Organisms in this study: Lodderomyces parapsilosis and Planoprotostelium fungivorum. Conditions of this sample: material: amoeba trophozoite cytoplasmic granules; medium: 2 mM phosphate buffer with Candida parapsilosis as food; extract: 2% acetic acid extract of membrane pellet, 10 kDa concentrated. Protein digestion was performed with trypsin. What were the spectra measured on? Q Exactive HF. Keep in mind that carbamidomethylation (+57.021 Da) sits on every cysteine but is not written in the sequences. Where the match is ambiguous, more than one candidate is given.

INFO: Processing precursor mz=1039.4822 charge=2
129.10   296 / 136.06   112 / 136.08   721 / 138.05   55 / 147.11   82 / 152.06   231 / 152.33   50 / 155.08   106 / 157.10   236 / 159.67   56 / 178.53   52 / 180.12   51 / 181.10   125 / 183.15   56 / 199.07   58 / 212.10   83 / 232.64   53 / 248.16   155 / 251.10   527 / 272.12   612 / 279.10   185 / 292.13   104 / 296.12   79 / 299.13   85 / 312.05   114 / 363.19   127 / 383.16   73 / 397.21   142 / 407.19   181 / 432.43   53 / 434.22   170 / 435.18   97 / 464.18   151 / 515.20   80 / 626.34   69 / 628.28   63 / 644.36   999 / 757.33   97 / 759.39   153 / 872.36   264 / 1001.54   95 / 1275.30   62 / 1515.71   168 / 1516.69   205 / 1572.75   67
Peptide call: GVDYQPGGSSELEDPLADTK
Chance of being right: 0.99
PTMs: none
Chemical formula: C88H136N22O36
Calculated mass: 2076.9488 Da
Mass error: +0.5 ppm
Protein: 1,3-beta-glucanosyltransferase (PGA4, A0A8X7TDS1)
Position in protein: 42-61
Species: Candida parapsilosis
Neutral mass: 2076.950 Da
Peak assignments:
ion	m/z
y1	147.11
y2	248.16
y3	363.19
y4	434.22
y6	644.36
y7	759.39
y15	1515.71
b2	157.10
b3	272.12
b4	435.18
y6-H2O	626.34
a2	129.10
a4	407.19
PG internal	155.08
PGG internal	212.10
DY-CO internal	251.10
DY internal	279.10
YQ internal	292.13
PGGS internal	299.13
DPLA internal	397.21
PGGSSE internal	515.20
immonium Y	136.08